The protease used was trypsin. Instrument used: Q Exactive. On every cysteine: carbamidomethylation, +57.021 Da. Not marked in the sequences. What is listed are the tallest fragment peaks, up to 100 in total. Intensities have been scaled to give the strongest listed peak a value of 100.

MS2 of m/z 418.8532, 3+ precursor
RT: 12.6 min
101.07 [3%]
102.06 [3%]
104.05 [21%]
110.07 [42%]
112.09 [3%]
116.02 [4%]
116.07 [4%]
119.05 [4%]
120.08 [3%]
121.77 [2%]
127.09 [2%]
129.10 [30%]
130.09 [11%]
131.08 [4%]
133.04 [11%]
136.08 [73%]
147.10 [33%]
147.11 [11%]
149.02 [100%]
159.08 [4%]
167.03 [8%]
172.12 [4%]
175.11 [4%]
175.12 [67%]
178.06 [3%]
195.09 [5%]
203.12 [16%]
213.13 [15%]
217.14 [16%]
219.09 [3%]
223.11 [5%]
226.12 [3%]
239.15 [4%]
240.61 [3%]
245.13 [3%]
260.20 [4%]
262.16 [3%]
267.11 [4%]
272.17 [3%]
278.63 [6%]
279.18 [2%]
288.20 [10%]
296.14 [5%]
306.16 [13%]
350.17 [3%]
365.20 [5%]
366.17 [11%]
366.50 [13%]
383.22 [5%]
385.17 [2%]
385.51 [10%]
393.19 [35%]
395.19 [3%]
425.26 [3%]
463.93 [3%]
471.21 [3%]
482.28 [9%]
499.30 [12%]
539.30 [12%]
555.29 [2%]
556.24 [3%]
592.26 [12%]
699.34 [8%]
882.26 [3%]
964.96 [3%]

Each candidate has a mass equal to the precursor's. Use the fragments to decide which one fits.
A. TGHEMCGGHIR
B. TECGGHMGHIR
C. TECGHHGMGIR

The answer is A. Ion matches (b and y): 10 for A, 5 for B and 2 for C.

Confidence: 99%
Fragment ions: y1 = 175.12, Imm-H = 110.07, Imm-M = 104.05, y3 2+ = 213.13, y9 3+ M+1 = 366.50, y5 = 539.30, Imm-C(cam) = 133.04, y9 3+ = 366.17, y2 = 288.20, y4 = 482.28, y6 = 699.34, b3 = 296.14, a2 = 131.08, b2 = 159.08, y6 2+ = 350.17, Imm-E = 102.06, Imm-R-NH3 = 112.09, y3 = 425.26, y8-H2O 2+ = 471.21, y10 3+ = 385.17